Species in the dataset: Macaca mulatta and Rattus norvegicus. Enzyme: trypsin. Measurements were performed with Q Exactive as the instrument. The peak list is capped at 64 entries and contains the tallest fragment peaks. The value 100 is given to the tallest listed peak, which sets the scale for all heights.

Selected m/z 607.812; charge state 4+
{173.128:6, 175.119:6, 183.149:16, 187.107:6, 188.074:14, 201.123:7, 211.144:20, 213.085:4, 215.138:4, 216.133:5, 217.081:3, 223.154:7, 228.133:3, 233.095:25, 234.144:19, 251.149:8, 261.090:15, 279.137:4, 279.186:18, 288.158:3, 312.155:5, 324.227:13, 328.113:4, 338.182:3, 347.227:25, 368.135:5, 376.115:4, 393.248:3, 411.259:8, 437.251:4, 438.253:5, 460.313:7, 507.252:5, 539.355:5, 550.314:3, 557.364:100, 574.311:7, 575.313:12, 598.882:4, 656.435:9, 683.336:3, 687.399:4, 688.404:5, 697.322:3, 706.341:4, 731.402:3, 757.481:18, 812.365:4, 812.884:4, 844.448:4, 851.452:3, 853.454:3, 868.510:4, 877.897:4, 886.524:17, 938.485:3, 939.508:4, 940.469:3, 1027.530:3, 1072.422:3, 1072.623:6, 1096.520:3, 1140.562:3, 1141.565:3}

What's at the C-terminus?
The residue is lysine (K).

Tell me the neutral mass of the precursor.
2427.219 Da = 4 × (m/z − 1.00728).

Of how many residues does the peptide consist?
Its length is 22 residues.

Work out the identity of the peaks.
557.364 [y5]; 347.227 [y3]; 233.095 [a2]; 211.144 [internal-PI]; 234.144 [y2]; 279.186 [y5 2+]; 757.481 [y7]; 886.524 [y8]; 183.149 [internal-PI-CO]; 261.090 [b2]; 324.227 [internal-PIL]; 656.435 [y6]; 411.259 [internal-TVPI]; 201.123 [internal-TV]; 460.313 [y4]; 1072.623 [y10]; 173.128 [internal-TV-CO]; 187.107 [internal-VS]; 539.355 [y5-H2O]; 216.133 [y2-H2O]; 376.115 [b3]; 877.897 [b16-H2O 2+]; 215.138 [internal-TL]; 868.510 [y8-H2O]; 1072.422 [b9]; 217.081 [internal-DT]; 1141.565 [b21 2+]

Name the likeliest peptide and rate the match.
MEDTLEHTDKGVSVETVPILSK (99%)

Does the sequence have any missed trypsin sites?
1, namely after K10.

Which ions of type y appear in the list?
y2, y3, y4, y5, y6, y7, y8 and y10.